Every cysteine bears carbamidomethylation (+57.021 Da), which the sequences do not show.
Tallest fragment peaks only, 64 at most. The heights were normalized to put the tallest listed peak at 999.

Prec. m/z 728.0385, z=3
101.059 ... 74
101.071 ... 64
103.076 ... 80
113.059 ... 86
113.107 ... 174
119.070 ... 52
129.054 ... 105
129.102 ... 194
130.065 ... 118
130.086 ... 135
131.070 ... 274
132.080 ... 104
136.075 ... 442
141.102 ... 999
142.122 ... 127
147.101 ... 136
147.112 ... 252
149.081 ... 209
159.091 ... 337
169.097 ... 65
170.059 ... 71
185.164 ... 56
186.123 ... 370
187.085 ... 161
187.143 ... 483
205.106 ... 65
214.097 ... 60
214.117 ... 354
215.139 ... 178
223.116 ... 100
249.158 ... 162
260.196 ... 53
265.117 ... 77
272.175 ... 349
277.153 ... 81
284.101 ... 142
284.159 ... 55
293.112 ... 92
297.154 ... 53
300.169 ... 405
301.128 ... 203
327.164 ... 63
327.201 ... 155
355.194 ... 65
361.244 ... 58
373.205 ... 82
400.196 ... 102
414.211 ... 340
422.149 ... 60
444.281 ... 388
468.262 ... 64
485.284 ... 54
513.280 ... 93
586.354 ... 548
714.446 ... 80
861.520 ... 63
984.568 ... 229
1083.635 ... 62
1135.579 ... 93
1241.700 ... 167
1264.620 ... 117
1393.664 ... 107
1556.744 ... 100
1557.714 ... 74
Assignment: IWNVIYEENCFKPQTIK, probability 0.99
Calculated mass: 2181.0929 Da
Precursor mass error: +0.4 ppm
Bond coverage: 13 of 16
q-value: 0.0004
Organism: Homo sapiens
Measured neutral mass: 2181.094 Da
Order not fixed by the main ion series: I1-W2, N9-C10, P13-Q14
Peaks accounted for: 101.071 Q immonium | 129.102 y1-H2O | 130.086 y1-NH3 | 136.075 Y immonium | 147.112 y1 | 159.091 W immonium | 260.196 y2 | 272.175 a2 | 300.169 b2 | 327.164 int PQT | 327.201 int NVI | 361.244 y3 | 400.196 int WNV | 414.211 b3 | 422.149 int NCF | 485.284 a4 | 513.280 b4 | 586.354 y5 | 714.446 y6 | 861.520 y7 | 1135.579 y9 | 1264.620 y10 | 1393.664 y11 | 1556.744 y12

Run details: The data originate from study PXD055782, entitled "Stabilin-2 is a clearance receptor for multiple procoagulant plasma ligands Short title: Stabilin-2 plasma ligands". Organism(s): Homo sapiens. Recorded for this sample: material: cultured cells incubated with human plasma; treatment: human plasma and biotin (TurboID proximity labeling); extract: streptavidin pull-down of biotinylated proteins. The peptides result from digestion with trypsin. MS instrument: Q Exactive | fragmentation: HCD.